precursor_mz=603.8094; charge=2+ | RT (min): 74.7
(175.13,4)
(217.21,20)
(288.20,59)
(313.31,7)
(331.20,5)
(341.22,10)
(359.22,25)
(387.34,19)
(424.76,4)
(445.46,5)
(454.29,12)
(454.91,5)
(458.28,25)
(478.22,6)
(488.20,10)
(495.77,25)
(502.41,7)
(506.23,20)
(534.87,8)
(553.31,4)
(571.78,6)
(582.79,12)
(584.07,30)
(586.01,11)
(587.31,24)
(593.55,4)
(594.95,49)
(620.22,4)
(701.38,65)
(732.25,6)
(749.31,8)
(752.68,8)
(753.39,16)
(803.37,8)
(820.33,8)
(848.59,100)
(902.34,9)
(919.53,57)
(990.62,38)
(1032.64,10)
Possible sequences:
1. TDAAFNEAVLR | firm
Modifications: none | Calculated monoisotopic mass: 1205.6041 Da | Intensity explained: 83% | Backbone bonds with an ion: 9 of 10 | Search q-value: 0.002 | Source protein: 60S ribosomal protein L18-2 (PAPYR_6502, A0ABQ8UIS3) | Protein's organism: Paratrimastix pyriformis | Order not shown by the fragments: V9-L10
Peak labels:
(175.13,4) y(1)
(217.21,20) b(2)
(288.20,59) b(3) or y(2)
(313.31,7) ?
(331.20,5) a(4)
(341.22,10) b(4)-H2O
(359.22,25) b(4)
(387.34,19) y(3)
(424.76,4) y(7) 2+
(445.46,5) ?
(454.29,12) ?
(454.91,5) ?
(458.28,25) y(4)
(478.22,6) a(5)
(488.20,10) b(5)-H2O
(495.77,25) y(9) 2+
(502.41,7) ?
(506.23,20) b(5)
(534.87,8) ?
(553.31,4) y(10) 2+
(571.78,6) ?
(582.79,12) ?
(584.07,30) ?
(586.01,11) ?
(587.31,24) y(5)
(593.55,4) ?
(594.95,49) parent-H2O 2+
(620.22,4) b(6)
(701.38,65) y(6)
(732.25,6) b(7)-NH3
(749.31,8) b(7)
(752.68,8) ?
(753.39,16) ?
(803.37,8) b(8)-NH3
(820.33,8) b(8)
(848.59,100) y(7)
(902.34,9) b(9)-NH3
(919.53,57) y(8)
(990.62,38) y(9)
(1032.64,10) b(10)

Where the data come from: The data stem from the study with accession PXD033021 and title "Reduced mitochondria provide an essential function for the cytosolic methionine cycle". The sample originates from Paratrimastix pyriformis. Sample conditions: material: cells; tmt channels: differential centrifugation subcellular fractions (LOPIT). The proteins underwent trypsin digestion. Mass spectrometer: Orbitrap Fusion. Fragmentation method: CID. Fragment tolerance: 0.5 m/z.